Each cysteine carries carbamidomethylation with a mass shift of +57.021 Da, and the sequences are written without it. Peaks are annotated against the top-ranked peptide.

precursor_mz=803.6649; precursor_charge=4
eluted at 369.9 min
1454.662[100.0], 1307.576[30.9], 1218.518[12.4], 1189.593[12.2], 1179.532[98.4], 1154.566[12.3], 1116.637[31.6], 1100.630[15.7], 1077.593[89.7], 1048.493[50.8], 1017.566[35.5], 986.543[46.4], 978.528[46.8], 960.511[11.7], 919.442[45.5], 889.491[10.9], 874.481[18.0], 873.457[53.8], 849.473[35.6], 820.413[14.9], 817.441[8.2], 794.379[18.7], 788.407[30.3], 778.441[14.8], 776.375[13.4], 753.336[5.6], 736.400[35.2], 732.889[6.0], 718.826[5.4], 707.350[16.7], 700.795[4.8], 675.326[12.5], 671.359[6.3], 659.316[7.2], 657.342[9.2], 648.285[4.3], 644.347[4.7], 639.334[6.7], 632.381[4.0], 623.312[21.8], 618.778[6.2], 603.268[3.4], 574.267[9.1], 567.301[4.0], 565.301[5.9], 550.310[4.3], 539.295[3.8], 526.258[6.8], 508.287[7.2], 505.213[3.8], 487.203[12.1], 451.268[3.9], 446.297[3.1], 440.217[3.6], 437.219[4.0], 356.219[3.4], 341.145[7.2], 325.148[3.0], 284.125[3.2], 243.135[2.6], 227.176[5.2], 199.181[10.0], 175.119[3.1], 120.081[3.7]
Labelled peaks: 175.12 y1 | 437.22 y3 | 574.27 y4 | 675.33 y5 | 788.41 y6 | 919.44 y7 | 1048.49 y8 | 1179.53 y9 | 1307.58 y10 | 1454.66 y11 | 227.18 b2 | 356.22 b3 | 1116.64 b10 | 718.83 y11-H2O++ | 550.31 b10-NH3++ | 199.18 a2 | 451.27 int LLHS | 505.21 int MEML | 120.08 imm F
Call: LLEVNLLHSPQVAETIFQMEMLTHFDR (very high, 99%)
Chemical formula: C144H227N37O42S2 | Calculated monoisotopic mass: 3210.6206 Da | Matched intensity: 40% | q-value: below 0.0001 | From protein: Clathrin heavy chain (BN1205_084360, B9PTE8) | Residues: 614-640 | Protein's organism: Toxoplasma gondii | Neutral mass: 3210.630 Da | Residues whose order the peaks leave open: V4-P10, Q11-I16, F25-D26

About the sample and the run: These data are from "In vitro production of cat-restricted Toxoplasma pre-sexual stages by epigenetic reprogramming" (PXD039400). The study's record names Homo sapiens and Toxoplasma gondii RH. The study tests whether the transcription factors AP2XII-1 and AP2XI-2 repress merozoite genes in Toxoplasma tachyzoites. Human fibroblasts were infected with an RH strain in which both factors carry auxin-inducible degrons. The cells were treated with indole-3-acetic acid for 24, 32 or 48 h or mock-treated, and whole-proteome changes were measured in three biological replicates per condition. Experimental condition: strain: RH AP2XII-1 mAID / AP2XI-2 mAID; material: infected human foreskin fibroblast cells; genotype: AP2XII-1 and AP2XI-2 conditional double knockdown (auxin-inducible degron); treatment: indole-3-acetic acid (AP2 depletion); time: 48 h; medium: DMEM with 10% fetal bovine serum. enzyme=trypsin. Spectrometer: Q Exactive HF.